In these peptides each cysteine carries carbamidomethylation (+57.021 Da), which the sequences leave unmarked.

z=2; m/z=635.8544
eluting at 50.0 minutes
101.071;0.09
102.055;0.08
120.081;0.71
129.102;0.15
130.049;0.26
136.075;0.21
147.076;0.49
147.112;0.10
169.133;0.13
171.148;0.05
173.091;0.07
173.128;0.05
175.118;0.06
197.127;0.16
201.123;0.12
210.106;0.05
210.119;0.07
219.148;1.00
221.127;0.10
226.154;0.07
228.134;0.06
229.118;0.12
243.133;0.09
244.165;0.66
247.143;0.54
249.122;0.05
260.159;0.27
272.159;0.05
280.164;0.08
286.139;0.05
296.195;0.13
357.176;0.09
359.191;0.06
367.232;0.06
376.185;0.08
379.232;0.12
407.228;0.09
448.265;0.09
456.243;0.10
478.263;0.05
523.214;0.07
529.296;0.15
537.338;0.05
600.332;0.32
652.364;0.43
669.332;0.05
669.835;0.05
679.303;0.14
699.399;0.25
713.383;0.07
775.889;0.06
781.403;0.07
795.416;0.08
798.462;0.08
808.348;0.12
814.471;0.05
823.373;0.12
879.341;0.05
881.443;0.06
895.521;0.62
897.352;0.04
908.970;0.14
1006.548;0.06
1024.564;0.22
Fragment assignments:
ion	m/z
y1	147.112
y2	244.165
y3	359.191
y5	529.296
y6	600.332
y7	699.399
y8	798.462
y9	895.521
y9^2	448.265
y10	1024.564
b2	247.143
b3	376.185
y1-H2O	129.102
y2-H2O	226.154
y10-H2O	1006.548
a2	219.148
internal PV-CO	169.133
internal PV	197.127
internal VE-CO	201.123
internal VAG	228.134
internal VE	229.118
internal GLD	286.139
internal PVV	296.195
internal AGLD	357.176
internal PVVA	367.232
internal PVVAGL	537.338
imm(E)	102.055
imm(F)	120.081
ID: FVEPVVAGLDPK
Confidence: 0.99
Also possible: none
Molecular formula: C60H95N13O17
Matched intensity: 61%
Protein match: Proteasome subunit beta (LOC116295665, A0A6P8HVM2)
Neutral mass: 1269.694 Da
Termini: one end was not made by the enzyme

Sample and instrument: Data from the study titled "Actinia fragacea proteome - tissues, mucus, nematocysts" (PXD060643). Sample from Actinia fragacea. Sample details: extract: SDT buffer protein extract, trypsin digest. The peptides result from digestion with trypsin. Mass spectrometer: Q Exactive HF. Fragmentation method: HCD.